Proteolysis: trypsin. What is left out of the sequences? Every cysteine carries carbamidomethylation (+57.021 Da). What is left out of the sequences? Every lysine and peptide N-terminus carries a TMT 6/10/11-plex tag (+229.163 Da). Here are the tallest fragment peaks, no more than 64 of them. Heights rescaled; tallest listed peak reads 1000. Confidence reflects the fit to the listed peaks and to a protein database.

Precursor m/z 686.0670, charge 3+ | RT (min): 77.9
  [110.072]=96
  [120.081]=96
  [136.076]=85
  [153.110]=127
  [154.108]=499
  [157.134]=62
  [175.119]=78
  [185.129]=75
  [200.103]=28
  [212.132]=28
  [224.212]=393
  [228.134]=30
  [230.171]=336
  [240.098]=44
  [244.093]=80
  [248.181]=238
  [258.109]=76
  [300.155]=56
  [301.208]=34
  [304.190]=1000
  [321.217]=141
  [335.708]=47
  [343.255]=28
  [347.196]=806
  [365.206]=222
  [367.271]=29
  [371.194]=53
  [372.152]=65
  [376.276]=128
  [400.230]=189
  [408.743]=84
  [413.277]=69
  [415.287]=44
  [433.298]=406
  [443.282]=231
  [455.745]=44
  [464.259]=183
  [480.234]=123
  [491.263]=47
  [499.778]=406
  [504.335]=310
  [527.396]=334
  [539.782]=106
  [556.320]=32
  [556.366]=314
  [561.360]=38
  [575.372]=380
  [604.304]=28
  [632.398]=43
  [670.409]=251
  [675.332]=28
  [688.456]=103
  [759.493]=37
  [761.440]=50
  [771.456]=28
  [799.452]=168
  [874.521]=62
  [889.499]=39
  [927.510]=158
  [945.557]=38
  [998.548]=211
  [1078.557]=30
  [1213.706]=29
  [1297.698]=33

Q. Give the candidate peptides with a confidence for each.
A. {"GGVINEQALADAIAAGK": "almost certain, 99%"}

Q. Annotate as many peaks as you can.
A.
433.298  y2
575.372  y4
230.171  tag ion
556.366  b4
504.335  y3
670.409  b5
443.282  b3
998.548  b8
799.452  b6
927.510  b7
376.276  y1
688.456  y5
258.109  internal ADA
372.152  internal NEQ
874.521  y7
300.155  internal LAD
371.194  internal ALAD
415.287  a3
945.557  y8
759.493  y6
1297.698  b11
771.456  a6
200.103  internal AAG

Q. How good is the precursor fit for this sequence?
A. The m/z should be 686.0649 in theory, so the error is +3.0 ppm.

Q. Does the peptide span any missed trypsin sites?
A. It has none.

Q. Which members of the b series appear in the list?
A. b3, b4, b5, b6, b7, b8 and b11.